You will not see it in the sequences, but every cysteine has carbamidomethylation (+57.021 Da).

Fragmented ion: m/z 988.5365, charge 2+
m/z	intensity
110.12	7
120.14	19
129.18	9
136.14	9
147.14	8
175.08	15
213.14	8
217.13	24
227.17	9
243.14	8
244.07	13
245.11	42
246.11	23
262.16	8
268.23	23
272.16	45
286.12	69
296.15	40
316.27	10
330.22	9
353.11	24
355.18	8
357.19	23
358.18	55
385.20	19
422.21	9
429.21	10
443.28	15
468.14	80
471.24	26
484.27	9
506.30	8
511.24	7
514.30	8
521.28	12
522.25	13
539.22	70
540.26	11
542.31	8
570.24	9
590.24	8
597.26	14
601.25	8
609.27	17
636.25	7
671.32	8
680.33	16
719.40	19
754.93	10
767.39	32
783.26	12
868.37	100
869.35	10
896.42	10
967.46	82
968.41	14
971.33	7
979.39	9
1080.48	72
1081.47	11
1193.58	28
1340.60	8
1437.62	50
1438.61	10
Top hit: [Gln->pyro-Glu]-QAIGDAPFLLVTSASHLPR - firm
Theoretical neutral mass: 1975.0527 Da
Explained intensity: 67%
Order taken from the database: Q1-I3
Peak assignments: 110.12: Imm-H, 120.14: Imm-F, 175.08: y1, 268.23: a3, 272.16: y2, 296.15: b3, 353.11: b4, 385.20: y3, 468.14: b5, 484.27: y9(2+), 511.24: a6, 521.28: b6-H2O, 522.25: y4, 539.22: b6, 540.26: b6+i, 597.26: y11(2+), 609.27: y5, 636.25: b7, 671.32: y12(2+), 680.33: y6, 719.40: y13(2+), 754.93: y14(2+), 767.39: y7, 783.26: b8, 868.37: y8, 869.35: y8+i, 896.42: b9, 967.46: y9, 968.41: y9+i, 979.39: p-H2O(2+), 1080.48: y10, 1081.47: y10+i, 1193.58: y11, 1340.60: y12, 1437.62: y13, 1438.61: y13+i

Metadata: The sample derives from Salmonella phage SPN3US. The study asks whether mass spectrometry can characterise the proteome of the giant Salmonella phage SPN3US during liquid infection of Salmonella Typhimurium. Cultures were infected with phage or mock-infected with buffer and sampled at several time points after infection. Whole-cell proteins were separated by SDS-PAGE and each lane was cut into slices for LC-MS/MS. Digested with trypsin. The instrument in this experiment was Orbitrap Fusion Lumos. Low-resolution MS/MS; allow 0.5 m/z on fragment masses.